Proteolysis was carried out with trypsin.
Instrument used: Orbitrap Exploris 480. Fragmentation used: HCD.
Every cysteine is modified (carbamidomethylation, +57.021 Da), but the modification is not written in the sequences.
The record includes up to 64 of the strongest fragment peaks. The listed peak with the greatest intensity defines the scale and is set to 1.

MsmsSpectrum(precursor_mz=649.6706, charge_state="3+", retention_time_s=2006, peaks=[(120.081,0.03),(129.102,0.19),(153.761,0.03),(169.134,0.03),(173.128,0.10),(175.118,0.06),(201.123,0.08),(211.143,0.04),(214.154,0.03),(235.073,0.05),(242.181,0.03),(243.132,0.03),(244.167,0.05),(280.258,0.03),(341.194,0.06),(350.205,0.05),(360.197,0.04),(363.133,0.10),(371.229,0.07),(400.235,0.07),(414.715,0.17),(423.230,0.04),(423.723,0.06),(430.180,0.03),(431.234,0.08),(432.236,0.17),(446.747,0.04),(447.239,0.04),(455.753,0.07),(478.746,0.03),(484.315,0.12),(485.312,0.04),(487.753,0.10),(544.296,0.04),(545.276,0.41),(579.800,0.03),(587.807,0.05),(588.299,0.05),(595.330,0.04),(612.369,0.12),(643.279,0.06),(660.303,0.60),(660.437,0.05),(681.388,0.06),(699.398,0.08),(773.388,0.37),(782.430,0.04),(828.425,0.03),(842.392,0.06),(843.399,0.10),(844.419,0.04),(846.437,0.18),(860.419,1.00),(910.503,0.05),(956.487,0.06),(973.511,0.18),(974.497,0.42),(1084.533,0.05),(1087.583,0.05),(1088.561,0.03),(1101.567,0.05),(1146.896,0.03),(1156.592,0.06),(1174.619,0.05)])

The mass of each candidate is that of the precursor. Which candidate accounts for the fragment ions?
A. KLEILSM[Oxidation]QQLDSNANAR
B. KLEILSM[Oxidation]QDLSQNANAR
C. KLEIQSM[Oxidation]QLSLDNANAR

The answer is C. The b and y ion matches total 9 for A, 6 for B and 22 for C.

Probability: 99%
Marked peaks:
173.128 int. LS-CO
175.118 y1
201.123 int. LS
235.073 int. SM[Oxidation]
243.132 int. LE
341.194 b6-H2O^2
350.205 b6^2
360.197 y3
363.133 int. QSM[Oxidation]
371.229 b3
414.715 b7-H2O^2
423.723 b7^2
431.234 y4
478.746 b8-H2O^2
484.315 b4
487.753 b8^2
544.296 b9^2
545.276 y5
587.807 b10^2
612.369 b5
643.279 y6-NH3
660.303 y6
681.388 b6-H2O
699.398 b6
773.388 y7
828.425 b7-H2O
843.399 y8-NH3
844.419 y15-H2O^2
846.437 b7
860.419 y8
910.503 b8-CH4SO
956.487 b8-H2O
973.511 y9
974.497 b8
1084.533 y10-NH3
1087.583 b9
1101.567 y10
1156.592 b10-H2O
1174.619 b10